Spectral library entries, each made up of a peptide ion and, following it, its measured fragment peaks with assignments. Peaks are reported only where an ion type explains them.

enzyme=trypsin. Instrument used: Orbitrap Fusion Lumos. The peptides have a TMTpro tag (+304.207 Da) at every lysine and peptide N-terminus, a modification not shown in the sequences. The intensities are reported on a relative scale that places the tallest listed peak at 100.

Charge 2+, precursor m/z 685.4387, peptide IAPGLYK
268.164 3 = int PGL
305.214 23 = whole tag
339.202 2 = int APGL
390.303 29 = a1
418.298 71 = b1
431.227 2 = int PGLY
451.320 30 = y1
461.341 5 = a2
476.791 2 = y6^2
489.335 70 = b2
586.388 2 = b3
614.382 26 = y2
643.409 9 = b4
727.468 6 = y3
728.498 7 = a5
756.492 14 = b5
784.487 9 = y4
881.539 100 = y5
891.562 2 = a6
919.557 11 = b6
952.577 49 = y6
ID confidence: 99%

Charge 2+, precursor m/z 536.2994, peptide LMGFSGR
175.119 77 = y1
215.113 25 = y2-NH3
232.140 17 = y2
292.129 11 = int GFS
302.145 43 = y3-NH3
305.215 28 = whole tag
319.173 14 = y3
336.137 9 = int MGF
390.303 46 = a1
418.298 86 = b1
423.169 11 = int MGFS
449.213 14 = y4-NH3
466.236 7 = y4
506.234 15 = y5-NH3
523.262 30 = y5
527.294 29 = prec-H2O^2
549.339 36 = b2
606.360 100 = b3
637.275 25 = y6-NH3
654.302 70 = y6
725.431 31 = a4
753.428 49 = b4
840.461 23 = b5
ID confidence: 99%